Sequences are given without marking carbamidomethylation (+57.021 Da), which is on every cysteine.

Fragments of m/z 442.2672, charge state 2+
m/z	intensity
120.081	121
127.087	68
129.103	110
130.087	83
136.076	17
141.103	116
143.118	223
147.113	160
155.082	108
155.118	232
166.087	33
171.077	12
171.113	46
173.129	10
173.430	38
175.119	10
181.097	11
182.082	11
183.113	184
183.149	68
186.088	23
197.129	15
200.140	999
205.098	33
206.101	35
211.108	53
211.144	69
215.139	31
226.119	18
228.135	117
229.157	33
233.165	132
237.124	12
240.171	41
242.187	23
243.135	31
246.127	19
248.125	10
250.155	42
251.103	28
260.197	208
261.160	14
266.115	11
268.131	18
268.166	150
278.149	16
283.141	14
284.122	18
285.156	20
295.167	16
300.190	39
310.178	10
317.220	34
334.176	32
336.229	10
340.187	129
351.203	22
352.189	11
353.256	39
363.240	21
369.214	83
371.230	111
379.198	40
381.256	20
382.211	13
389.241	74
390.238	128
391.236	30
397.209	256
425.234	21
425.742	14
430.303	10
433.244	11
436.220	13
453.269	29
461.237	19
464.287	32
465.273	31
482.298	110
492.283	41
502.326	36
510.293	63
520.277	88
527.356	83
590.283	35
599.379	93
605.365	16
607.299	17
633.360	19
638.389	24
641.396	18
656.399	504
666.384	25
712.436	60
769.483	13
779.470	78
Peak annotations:
147.113 → y1
260.197 → y2
389.241 → y3
502.326 → y4
599.379 → y5
300.190 → y5++
656.399 → y6
769.483 → y7
228.135 → b2
285.156 → b3
382.211 → b4
129.103 → y1-H2O
130.087 → y1-NH3
242.187 → y2-H2O
371.230 → y3-H2O
638.389 → y6-H2O
211.108 → b2-NH3
268.131 → b3-NH3
200.140 → a2
268.166 → int IGP
340.187 → int PLE
397.209 → int GPLE
453.269 → int PLEI
Possible identities:
- NIGPLEIK, 99%
Modified residues: none; Elemental formula: C40H70N10O12; Calculated monoisotopic mass: 882.5175 Da; Precursor error: +2.7 ppm; Observed mass: 882.520 Da; Residues whose order the peaks leave open: none

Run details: Sample organism: Arabidopsis thaliana. The digest was prepared with trypsin. How were the spectra acquired? On Q Exactive, using HCD.